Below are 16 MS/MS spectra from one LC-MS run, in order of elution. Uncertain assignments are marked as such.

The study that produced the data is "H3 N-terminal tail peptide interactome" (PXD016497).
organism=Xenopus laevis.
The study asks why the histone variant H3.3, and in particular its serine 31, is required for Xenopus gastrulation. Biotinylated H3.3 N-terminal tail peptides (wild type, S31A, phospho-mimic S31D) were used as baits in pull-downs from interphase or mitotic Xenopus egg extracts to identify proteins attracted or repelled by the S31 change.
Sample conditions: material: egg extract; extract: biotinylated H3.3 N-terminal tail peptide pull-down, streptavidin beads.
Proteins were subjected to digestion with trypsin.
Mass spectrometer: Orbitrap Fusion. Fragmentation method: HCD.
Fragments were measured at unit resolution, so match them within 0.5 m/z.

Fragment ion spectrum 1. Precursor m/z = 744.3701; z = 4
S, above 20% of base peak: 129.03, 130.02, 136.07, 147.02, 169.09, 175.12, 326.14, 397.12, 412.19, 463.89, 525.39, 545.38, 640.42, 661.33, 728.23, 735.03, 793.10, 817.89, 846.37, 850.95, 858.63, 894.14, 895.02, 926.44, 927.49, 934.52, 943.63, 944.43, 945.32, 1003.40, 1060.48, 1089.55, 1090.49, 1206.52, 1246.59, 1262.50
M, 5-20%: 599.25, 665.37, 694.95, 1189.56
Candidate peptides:
1. SSSYVHGGLDSN[+0.9840]GKPVEAVYGQTDIHKK - 90%
Precursor mass error: +1.5 ppm | Bond coverage: 16 of 27 | Protein's organism: Xenopus laevis
What each peak is: 147.02 = y1 | 412.19 = y3 | 525.39 = y4 | 640.42 = y5 | 926.44 = y8 | 463.89 = y8^2+ | 1089.55 = y9 | 545.38 = y9^2+ | 694.95 = y12^2+ | 793.10 = y14^2+ | 817.89 = y23^3+ | 850.95 = y24^3+ | 175.12 = b2 | 661.33 = b6 | 1003.40 = b10 | 1262.50 = b13 | 858.63 = b17^2+ | 894.14 = b18^2+ | 129.03 = y1-H2O | 943.63 = b19^2+ or b27^3+ | 136.07 = immonium Y | 927.49 = y8 iso1

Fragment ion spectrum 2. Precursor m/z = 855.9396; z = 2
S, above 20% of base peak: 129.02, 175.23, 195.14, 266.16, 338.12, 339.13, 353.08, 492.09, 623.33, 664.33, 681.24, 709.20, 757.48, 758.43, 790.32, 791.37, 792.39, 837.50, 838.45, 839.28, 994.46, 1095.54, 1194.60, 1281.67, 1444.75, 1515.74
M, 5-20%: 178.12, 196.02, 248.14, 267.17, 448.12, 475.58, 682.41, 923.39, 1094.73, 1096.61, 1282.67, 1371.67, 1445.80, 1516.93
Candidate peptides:
1. GHAYSVTALKEVDYR picked at isotope +2 - 90%
Bond coverage: 6 of 14 | Protein's organism: Xenopus laevis
What each peak is: 175.23 = y1 | 338.12 = y2 | 681.24 = y5 | 1094.73 = y9 | 195.14 = b2 | 266.16 = b3 | 1371.67 = b13 | 664.33 = y5-NH3 | 791.37 = y6-H2O | 178.12 = b2-NH3 | 248.14 = b3-H2O | 792.39 = y6-H2O iso1

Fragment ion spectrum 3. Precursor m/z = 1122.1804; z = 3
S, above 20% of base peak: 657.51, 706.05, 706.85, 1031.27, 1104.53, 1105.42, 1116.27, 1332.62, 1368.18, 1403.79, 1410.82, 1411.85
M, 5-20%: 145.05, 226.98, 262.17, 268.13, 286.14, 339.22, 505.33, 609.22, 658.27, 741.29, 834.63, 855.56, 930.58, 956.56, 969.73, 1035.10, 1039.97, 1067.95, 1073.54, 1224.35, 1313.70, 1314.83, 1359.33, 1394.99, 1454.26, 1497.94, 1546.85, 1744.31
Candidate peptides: not identified

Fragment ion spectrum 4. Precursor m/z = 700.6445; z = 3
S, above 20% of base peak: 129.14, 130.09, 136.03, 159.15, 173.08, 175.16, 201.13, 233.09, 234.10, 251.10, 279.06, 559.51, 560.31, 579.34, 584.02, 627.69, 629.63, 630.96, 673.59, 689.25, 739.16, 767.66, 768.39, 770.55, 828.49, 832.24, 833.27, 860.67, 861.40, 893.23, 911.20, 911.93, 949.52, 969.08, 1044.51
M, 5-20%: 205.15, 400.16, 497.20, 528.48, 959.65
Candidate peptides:
1. YDTGEGMSPLAQMEEERR picked at isotope +1 - 90%
Bond coverage: 8 of 17
What each peak is: 175.16 = y1 | 629.63 = y10^2+ | 673.59 = y11^2+ | 739.16 = y12^2+ | 767.66 = y13^2+ | 832.24 = y14^2+ | 860.67 = y15^2+ | 911.20 = y16^2+ | 279.06 = b2 | 251.10 = a2 | 136.03 = immonium Y

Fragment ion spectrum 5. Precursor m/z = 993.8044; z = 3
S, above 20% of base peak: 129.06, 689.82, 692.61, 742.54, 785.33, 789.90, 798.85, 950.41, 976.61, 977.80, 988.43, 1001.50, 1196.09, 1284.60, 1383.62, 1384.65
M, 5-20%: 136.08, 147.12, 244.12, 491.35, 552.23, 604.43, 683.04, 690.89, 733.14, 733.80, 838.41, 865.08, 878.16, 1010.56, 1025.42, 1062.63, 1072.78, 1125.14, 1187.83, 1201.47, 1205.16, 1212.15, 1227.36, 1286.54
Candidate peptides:
1. KEEQEEHN[+0.9840]GGKESLPGDIYSFITQDK - 85%
2. none of these - 15%
Precursor mass error: +4.4 ppm | Bond coverage: 10 of 25 | Protein's organism: Xenopus laevis
What each peak is: 147.12 = y1 | 491.35 = y4 | 604.43 = y5 | 838.41 = y7 | 1001.50 = y8 | 1286.54 = y11 | 1383.62 = y12 | 692.61 = y12^2+ | 865.08 = y23^3+ | 1025.42 = b8 | 742.54 = b13^2+ | 798.85 = b14^2+ | 129.06 = y1-H2O | 244.12 = y2-H2O | 789.90 = b14-H2O^2+ | 1062.63 = b19-H2O^2+ | 733.80 = b13-NH3^2+ or b13-H2O^2+ | 136.08 = immonium Y | 1384.65 = y12 iso1

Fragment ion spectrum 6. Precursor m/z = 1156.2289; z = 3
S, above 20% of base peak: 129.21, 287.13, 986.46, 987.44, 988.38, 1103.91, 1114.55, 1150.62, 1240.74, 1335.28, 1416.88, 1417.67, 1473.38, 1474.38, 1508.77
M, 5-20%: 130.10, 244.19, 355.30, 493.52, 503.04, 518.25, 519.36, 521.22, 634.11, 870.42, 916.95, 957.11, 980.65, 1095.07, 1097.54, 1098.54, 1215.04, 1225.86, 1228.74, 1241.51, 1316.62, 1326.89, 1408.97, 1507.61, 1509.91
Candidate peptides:
1. TGQYALYQNSHGWKPEQYSLQPGAEISAWR picked at isotope +1 - 90%
Bond coverage: 10 of 29 | Protein's organism: Xenopus laevis
What each peak is: 986.46 = y9 | 1114.55 = y10 | 916.95 = y16^2+ | 980.65 = y17^2+ | 1335.28 = y23^2+ | 1416.88 = y24^2+ | 1473.38 = y25^2+ | 1508.77 = y26^2+ | 287.13 = b3 | 521.22 = b5 | 634.11 = b6 | 1240.74 = b21^2+ | 1417.67 = b25^2+

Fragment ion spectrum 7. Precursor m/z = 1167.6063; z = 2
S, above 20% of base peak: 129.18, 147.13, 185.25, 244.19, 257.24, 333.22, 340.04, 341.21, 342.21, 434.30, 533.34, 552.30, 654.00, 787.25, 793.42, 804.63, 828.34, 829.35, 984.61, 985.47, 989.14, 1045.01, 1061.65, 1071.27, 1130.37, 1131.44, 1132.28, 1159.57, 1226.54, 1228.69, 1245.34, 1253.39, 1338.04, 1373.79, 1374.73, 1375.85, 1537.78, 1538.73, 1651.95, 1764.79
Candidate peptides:
1. VLQQTLNYFNQGVSHAVTWK picked at isotope +1 - 75%
2. VLQQTLN[+0.9840]YFNQGVSHAVTWK - 5%
3. VLQQTLNYFN[+0.9840]QGVSHAVTWK - 5%
4. none of these - 15%
What each peak is (top candidate): 147.13 = y1 | 333.22 = y2 | 434.30 = y3 | 533.34 = y4 | 828.34 = y7 | 984.61 = y9 | 1226.54 = y11 | 1373.79 = y12 | 341.21 = b3 | 129.18 = y1-H2O | 552.30 = b5-H2O | 185.25 = a2 | 985.47 = y9 iso1 | 1374.73 = y12 iso1

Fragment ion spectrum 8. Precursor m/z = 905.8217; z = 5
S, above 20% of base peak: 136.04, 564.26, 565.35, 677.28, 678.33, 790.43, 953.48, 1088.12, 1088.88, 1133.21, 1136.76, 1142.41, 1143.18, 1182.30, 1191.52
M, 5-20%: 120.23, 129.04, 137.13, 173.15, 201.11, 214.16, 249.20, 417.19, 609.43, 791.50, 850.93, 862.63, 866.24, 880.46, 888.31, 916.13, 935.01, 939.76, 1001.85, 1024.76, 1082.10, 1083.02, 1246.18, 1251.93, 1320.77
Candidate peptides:
1. VTNMNKDEDAVVYTLHPNCQGGDHYLSSGDYFYIIFQNR picked at isotope +1 - 85%
2. none of these - 15%
Bond coverage: 13 of 38
What each peak is: 417.19 = y3 | 564.26 = y4 | 677.28 = y5 | 790.43 = y6 | 953.48 = y7 | 201.11 = b2 | 609.43 = b11^2+ | 916.13 = b16^2+ | 1251.93 = b23^2+ | 880.46 = b24^3+ | 935.01 = b25^3+ | 1088.12 = b30^3+ | 1142.41 = b31^3+ | 1191.52 = b32^3+ | 173.15 = a2 | 120.23 = immonium F | 136.04 = immonium Y | 565.35 = y4 iso1 | 678.33 = y5 iso1 | 791.50 = y6 iso1

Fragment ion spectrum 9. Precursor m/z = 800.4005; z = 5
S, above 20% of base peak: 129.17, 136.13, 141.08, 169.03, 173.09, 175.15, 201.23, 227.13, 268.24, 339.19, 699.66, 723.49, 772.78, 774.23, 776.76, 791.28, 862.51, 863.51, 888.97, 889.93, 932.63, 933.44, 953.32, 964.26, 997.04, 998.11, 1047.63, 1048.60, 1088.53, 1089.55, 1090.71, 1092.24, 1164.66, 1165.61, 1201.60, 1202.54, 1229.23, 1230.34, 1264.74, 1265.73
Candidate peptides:
1. IRPNYFAPELPAVAEFSTSETMGHSADRLAAAFSVSR picked at isotope +2 - 90%
Bond coverage: 12 of 36 | Protein's organism: Xenopus laevis
What each peak is: 175.15 = y1 | 888.97 = y17^2+ | 953.32 = y18^2+ | 997.04 = y19^2+ | 1047.63 = y20^2+ | 1164.66 = y22^2+ | 776.76 = y22^3+ | 1229.23 = y23^2+ | 1264.74 = y24^2+ | 932.63 = y27^3+ | 791.28 = b6 | 862.51 = b7 | 1088.53 = b9 | 1201.60 = b10 | 964.26 = y28-H2O^3+ | 774.23 = b6-NH3 | 339.19 = a3 | 136.13 = immonium Y | 863.51 = b7 iso1 | 1089.55 = b9 iso1 | 1202.54 = b10 iso1

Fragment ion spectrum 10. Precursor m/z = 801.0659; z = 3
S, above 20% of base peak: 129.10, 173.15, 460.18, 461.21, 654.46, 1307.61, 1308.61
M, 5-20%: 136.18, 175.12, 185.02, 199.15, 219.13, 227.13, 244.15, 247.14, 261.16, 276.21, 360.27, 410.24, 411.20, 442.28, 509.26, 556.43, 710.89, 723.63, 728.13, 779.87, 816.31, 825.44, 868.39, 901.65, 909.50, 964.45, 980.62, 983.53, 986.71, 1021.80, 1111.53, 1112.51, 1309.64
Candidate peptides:
1. LAM[+15.9949]QEFMILPVGADSFKEAMR picked at isotope +1 - 60%
2. LAMQEFM[+15.9949]ILPVGADSFKEAMR picked at isotope +1 - 30%
What each peak is (top candidate): 175.12 = y1 | 868.39 = y7 | 983.53 = y8 | 1111.53 = y10 | 556.43 = y10^2+ | 1307.61 = y12 | 654.46 = y12^2+ | 710.89 = y13^2+ | 185.02 = b2 | 460.18 = b4 | 442.28 = b4-H2O | 461.21 = b4 iso1 | 1112.51 = y10 iso1 | 1308.61 = y12 iso1

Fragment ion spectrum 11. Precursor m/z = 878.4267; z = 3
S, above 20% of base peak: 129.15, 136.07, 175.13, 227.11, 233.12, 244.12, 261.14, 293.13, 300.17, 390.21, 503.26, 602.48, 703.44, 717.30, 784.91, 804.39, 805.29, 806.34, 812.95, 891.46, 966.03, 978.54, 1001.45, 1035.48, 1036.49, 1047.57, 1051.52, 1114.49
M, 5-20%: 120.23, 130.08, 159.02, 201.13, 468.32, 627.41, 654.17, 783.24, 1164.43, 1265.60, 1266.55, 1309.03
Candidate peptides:
1. FLLESAAETYELTEGSSSDVLQSR picked at isotope +1 - 99%
Bond coverage: 11 of 23
What each peak is: 175.13 = y1 | 390.21 = y3 | 602.48 = y5 | 717.30 = y6 | 804.39 = y7 | 891.46 = y8 | 978.54 = y9 | 1035.48 = y10 | 1164.43 = y11 | 1265.60 = y12 | 261.14 = b2 | 233.12 = a2 | 244.12 = y2-H2O or b2-NH3 | 503.26 = y4 or b4 | 136.07 = immonium Y | 1036.49 = y10 iso1 | 1266.55 = y12 iso1

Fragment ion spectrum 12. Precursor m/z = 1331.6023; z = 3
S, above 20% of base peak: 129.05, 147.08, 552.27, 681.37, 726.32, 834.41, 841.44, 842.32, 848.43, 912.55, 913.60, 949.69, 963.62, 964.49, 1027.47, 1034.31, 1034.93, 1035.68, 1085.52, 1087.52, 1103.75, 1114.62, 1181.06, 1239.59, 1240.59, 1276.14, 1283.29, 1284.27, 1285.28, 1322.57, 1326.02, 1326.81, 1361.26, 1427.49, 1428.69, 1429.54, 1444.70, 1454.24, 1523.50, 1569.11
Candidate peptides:
1. RVENNLDWSLM[+15.9949]CPHE[-18.0106]CPGLEEVWGDKFEELYEK - 20%
2. RVENNLDWSLM[+15.9949]CPHECPGLEEVWGD[-18.0106]KFEELYEK - 5%
3. none of these - 75%
What each peak is (top candidate): 147.08 = y1 | 552.27 = y4 | 681.37 = y5 | 1085.52 = y8 | 1034.93 = y17^2+ | 726.32 = b6 | 841.44 = b7 | 1027.47 = b8 | 1114.62 = b9 | 963.62 = b16^2+ | 129.05 = a1 or y1-H2O | 842.32 = b7 iso1

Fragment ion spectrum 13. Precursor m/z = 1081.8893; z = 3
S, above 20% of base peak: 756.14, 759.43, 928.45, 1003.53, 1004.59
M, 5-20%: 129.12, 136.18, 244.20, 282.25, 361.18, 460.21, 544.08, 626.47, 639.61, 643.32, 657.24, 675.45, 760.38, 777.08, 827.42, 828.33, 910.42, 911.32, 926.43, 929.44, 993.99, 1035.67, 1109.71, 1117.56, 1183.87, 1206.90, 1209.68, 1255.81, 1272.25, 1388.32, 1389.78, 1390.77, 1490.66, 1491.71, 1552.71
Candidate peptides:
1. FGSHDIVATPLASAADAQTGDTIPFPTTVTLK picked at isotope +1 - 85%
2. none of these - 15%
Bond coverage: 12 of 31
What each peak is: 361.18 = y3 | 460.21 = y4 | 759.43 = y7 | 1003.53 = y9 | 1389.78 = y13 | 1490.66 = y14 | 1109.71 = y22^2+ | 544.08 = b5 | 657.24 = b6 | 827.42 = b8 | 928.45 = b9 | 1209.68 = b12 | 129.12 = y1-H2O | 910.42 = b9-H2O | 760.38 = y7 iso1 | 828.33 = b8 iso1 | 911.32 = b9-H2O iso1 | 929.44 = b9 iso1 | 1004.59 = y9 iso1 | 1390.77 = y13 iso1

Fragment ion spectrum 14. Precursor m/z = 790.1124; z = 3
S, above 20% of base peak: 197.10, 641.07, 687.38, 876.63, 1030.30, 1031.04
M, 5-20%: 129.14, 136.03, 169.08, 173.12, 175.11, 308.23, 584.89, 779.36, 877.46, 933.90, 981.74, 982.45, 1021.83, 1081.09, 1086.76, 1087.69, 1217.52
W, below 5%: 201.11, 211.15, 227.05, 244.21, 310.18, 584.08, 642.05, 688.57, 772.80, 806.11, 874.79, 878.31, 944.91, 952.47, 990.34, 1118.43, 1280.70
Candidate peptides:
1. PVIPPIPMNEPPPGFRDILLR - 90%
Precursor mass error: +0.7 ppm | Bond coverage: 7 of 20 | Protein's organism: Xenopus laevis
What each peak is: 175.11 = y1 | 201.11 = y3^2+ | 1280.70 = y11 | 641.07 = y11^2+ | 876.63 = y15^2+ | 981.74 = y17^2+ | 1030.30 = y18^2+ | 687.38 = y18^3+ | 197.10 = b2 | 310.18 = b3 | 169.08 = a2

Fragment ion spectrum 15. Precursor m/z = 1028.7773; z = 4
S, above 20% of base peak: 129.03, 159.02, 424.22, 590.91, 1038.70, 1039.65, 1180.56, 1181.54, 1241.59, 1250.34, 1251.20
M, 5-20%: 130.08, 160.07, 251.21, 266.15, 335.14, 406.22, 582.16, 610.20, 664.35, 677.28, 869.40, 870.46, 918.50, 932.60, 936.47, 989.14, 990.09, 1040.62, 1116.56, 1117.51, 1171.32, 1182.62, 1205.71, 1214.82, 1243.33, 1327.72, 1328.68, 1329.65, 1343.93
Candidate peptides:
1. LHQAQVIQWVSFSDSHIVPPASAWVFPTLGIM[+15.9949]QYNK picked at isotope +1 - 90%
Bond coverage: 13 of 35
What each peak is: 424.22 = y3 | 869.40 = y7 | 1180.56 = y10 | 590.91 = y10^2+ | 1327.72 = y11 | 664.35 = y11^2+ | 251.21 = b2 | 677.28 = b6 | 918.50 = b8 | 932.60 = b16^2+ | 989.14 = b17^2+ | 1038.70 = b18^2+ | 1171.32 = b21^2+ | 1214.82 = b22^2+ | 1250.34 = b23^2+ | 129.03 = y1-H2O | 406.22 = y3-H2O | 1328.68 = y24-H2O^2+ | 1205.71 = b22-H2O^2+ | 1241.59 = b23-NH3^2+ or b23-H2O^2+ | 159.02 = immonium W | 1181.54 = y10 iso1

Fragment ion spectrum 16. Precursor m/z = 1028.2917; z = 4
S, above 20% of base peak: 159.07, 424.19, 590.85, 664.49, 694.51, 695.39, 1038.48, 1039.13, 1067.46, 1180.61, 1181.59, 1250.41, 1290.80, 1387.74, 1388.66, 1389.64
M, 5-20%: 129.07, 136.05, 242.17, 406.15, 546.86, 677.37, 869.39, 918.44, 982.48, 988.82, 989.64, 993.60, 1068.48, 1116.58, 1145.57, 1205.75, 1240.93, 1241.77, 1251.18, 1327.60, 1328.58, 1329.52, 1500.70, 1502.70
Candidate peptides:
1. LQAQVVQETIIPKEPPPEYEFVADPPSISAFDLDVVK picked at isotope +1 - 60%
2. none of these - 40%
What each peak is: 993.60 = y9 | 1290.80 = y12 | 1387.74 = y13 | 694.51 = y13^2+ | 1502.70 = y14 | 1500.70 = y27^2+ | 1038.48 = y28^3+ | 242.17 = b2 | 1145.57 = b20^2+ | 129.07 = y1-H2O | 424.19 = b4-NH3 | 1205.75 = b11-H2O | 136.05 = immonium Y